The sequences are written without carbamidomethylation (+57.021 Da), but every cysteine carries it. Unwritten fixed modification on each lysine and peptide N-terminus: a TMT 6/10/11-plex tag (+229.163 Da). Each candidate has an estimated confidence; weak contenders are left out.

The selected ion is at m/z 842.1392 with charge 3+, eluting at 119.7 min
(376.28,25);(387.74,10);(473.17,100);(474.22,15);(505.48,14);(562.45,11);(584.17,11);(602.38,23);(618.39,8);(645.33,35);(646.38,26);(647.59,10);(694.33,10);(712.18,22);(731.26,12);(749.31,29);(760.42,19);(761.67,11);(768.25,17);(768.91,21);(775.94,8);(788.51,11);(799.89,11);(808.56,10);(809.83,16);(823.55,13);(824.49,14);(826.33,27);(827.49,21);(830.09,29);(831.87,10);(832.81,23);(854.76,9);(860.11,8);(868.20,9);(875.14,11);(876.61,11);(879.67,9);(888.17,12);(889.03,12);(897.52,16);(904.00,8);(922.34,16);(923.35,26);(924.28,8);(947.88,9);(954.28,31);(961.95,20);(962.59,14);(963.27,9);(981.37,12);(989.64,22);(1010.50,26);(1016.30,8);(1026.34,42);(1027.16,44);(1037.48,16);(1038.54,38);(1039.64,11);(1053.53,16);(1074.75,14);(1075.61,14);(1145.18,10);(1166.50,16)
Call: LVAGQQQVLQQLEEEEPK
Assignment confidence: 0.99
Formula: C105[13C]8H188N26[15N]2O36 | Theoretical neutral mass: 2523.3950 Da | Share of listed intensity explained: 32% | Bonds covered: 9 of 17 | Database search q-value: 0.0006 | Observed mass: 2523.396 Da | Stretches of unproven order: L1-Q6, L12-E14
Assigned peaks: y2 = 473.17 | b16++ = 1026.34 | b7 = 954.28 | b6 = 826.33 | y1 = 376.28 | y3 = 602.38 | b11++ = 712.18 | b15++ = 961.95 | b14++ = 897.52 | b9 = 1166.50 | b8 = 1053.53 | y2 13C = 474.22 | y4 = 731.26

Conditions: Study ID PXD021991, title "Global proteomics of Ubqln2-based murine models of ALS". Species in the dataset: Homo sapiens and Mus musculus. Experimental condition: material: hippocampus; tmt channels: Ubqln2 knockout and wild type littermates mixed; method: TMT10-plex SPS-MS3, Orbitrap Fusion; fraction: 2. The proteins underwent trypsin digestion. Peptide fragmentation: CID. Fragment masses are of low resolution, good to about 0.5 m/z.